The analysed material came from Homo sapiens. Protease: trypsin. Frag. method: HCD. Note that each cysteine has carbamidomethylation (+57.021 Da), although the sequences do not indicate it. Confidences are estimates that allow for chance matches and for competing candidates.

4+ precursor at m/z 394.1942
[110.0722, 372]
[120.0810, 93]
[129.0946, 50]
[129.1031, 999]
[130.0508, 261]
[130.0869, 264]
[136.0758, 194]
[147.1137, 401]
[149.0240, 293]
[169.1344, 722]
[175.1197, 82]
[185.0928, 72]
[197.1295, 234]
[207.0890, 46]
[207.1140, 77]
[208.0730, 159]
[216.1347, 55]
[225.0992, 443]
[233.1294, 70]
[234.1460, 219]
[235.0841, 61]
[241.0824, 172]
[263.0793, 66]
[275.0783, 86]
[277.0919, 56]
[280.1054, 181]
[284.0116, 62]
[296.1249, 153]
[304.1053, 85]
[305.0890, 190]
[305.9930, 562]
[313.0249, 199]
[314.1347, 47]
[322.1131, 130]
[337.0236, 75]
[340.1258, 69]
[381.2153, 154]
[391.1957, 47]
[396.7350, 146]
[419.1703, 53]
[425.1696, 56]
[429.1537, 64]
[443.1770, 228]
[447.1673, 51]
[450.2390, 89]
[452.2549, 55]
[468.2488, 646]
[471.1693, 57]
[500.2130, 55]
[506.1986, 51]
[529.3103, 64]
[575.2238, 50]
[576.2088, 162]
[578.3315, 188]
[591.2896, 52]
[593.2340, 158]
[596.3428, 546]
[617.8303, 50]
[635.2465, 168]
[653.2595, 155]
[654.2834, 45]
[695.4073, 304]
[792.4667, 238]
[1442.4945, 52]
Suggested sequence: DSHPSEEPVKSFSK - 0.99
PTMs: none
Precursor mass error: +3.6 ppm
Protein's organism: Homo sapiens
Peak identities: {"110.0722": "imm H", "120.0810": "imm F", "129.1031": "y1-H2O", "130.0869": "y1-NH3", "147.1137": "y1", "216.1347": "y2-H2O", "234.1460": "y2", "296.1249": "int. PSE-H2O", "314.1347": "int. PSE", "322.1131": "b3-H2O", "340.1258": "b3", "381.2153": "y3", "396.7350": "y7^2", "419.1703": "b4-H2O", "443.1770": "int. PSEE", "450.2390": "y4-H2O", "452.2549": "y8-H2O^2", "468.2488": "y4", "506.1986": "b5-H2O", "578.3315": "y5-H2O", "596.3428": "y5", "617.8303": "y11^2", "635.2465": "b6-H2O", "653.2595": "b6", "695.4073": "y6", "792.4667": "y7"}